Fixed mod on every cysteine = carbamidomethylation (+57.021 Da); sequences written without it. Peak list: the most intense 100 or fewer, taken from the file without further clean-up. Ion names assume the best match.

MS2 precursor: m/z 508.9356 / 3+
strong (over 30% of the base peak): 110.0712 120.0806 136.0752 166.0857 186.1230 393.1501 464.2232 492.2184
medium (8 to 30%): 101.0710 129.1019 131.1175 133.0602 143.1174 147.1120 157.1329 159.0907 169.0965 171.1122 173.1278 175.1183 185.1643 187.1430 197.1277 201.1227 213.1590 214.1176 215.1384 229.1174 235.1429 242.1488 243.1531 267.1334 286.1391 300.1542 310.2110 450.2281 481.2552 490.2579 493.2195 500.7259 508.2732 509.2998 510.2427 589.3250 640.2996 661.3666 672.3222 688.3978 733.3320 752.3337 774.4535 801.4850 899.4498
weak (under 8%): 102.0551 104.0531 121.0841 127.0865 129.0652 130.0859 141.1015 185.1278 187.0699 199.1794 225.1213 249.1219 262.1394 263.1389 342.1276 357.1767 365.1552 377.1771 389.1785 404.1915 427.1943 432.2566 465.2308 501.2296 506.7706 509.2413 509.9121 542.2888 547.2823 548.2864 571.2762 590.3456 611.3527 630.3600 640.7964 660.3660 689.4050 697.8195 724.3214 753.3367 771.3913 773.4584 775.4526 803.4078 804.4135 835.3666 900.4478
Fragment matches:
ion	m/z
y1 +R	175.1183
y4 +HCV	571.2762
y4++	286.1391
y5 +T	672.3222
y6 +V	771.3913
y8 +GA	899.4498
y8++	450.2281
y9++ +I	506.7706
y10++ +A	542.2888
b2 +NV	214.1176
a2	186.1230
imm(H)	110.0712
y8 13C	900.4478
Matches:
1) NVDLAIGAVTHCVR (highly likely, 90%)
Molecular formula: C64H109N21O20S; Calculated mass: 1523.7878 Da; Precursor error: -1.9 ppm; Share of listed intensity explained: 14%

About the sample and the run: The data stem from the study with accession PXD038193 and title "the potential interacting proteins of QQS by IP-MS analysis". This sample is of Arabidopsis thaliana origin. Experimental condition: material: anthers; time: flower stage 12-15; genotype: wild type; extract: anti-FLAG immunoprecipitation. The digestion used trypsin. Fragment spectra were generated by HCD and measured on LTQ.